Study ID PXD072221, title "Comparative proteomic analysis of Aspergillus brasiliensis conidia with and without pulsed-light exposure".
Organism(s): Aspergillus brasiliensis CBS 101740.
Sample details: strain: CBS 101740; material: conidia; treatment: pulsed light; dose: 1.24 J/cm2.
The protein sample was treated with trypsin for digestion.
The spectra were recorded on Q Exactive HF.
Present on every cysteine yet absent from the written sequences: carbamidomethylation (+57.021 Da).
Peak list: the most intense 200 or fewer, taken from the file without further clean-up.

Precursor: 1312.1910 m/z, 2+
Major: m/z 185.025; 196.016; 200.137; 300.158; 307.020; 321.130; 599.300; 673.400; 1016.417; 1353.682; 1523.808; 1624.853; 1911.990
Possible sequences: {"TPTALDISSITGITSSLYESGLLGAR": 0.90}
Formula: C114H191N29O41
Calculated mass: 2622.3752 Da
Explained intensity: 70%
Measured neutral mass: 2622.367 Da
Fragment annotation:
673.400  y_7
1353.682  y_13
1523.808  y_15 +GI
1624.853  y_16 +T
1911.990  y_19 +SSI
300.158  b_3 +TPT
599.300  b_6 +ALD